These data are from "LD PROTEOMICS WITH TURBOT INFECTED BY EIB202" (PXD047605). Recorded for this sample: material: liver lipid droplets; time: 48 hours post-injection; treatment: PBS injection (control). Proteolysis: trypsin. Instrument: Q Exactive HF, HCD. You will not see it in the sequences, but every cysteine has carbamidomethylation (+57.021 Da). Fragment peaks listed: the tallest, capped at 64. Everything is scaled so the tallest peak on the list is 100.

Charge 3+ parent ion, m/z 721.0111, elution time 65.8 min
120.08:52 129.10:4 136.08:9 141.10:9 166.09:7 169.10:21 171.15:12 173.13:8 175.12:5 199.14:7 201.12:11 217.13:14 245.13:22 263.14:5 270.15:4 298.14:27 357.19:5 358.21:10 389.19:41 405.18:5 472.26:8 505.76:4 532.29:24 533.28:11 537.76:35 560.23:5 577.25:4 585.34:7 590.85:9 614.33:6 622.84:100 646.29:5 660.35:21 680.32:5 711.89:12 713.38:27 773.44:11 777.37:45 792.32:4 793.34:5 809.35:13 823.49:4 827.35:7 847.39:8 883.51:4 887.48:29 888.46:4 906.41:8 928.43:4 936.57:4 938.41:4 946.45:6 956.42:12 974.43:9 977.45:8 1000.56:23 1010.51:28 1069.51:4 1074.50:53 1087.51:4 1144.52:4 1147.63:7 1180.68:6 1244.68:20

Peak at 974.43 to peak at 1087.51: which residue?
The distance between the peaks is 113.08, which fits the residue mass of leucine or isoleucine (L/I), 113.08.

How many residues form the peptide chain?
19 residues in total.

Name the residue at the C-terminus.
Phenylalanine (F)

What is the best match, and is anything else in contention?
QATFEYSFIPAEPM[+15.9949]GGRPF
Confidence: 99%
Other possibilities: none close

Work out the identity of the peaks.
1074.50	y10
120.08	imm(F)
777.37	y7
389.19	y7^2
537.76	y10^2
1010.51	y10-CH4SO
713.38	y7-CH4SO
298.14	internal PAE
245.13	y2-H2O
809.35	b7-H2O
956.42	b8-H2O
533.28	y5
358.21	internal FIP
136.08	imm(Y)
974.43	b8
906.41	y8
977.45	y9
166.09	y1
827.35	b7
680.32	y6
263.14	y2
560.23	b5-NH3
357.19	y7-CH4SO^2
1069.51	b9-H2O
505.76	y10-CH4SO^2
1087.51	b9

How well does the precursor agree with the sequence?
Using the theoretical m/z of 721.0068, one obtains an error of +5.9 ppm.

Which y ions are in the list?
y1, y2, y5, y6, y7, y8, y9 and y10.

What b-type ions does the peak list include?
b7, b8 and b9.

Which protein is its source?
Translocon-associated protein subunit alpha (F2P81_019681, A0A6A4SCF8), residues 156 to 174; the same sequence is also encoded elsewhere (other genes: 1).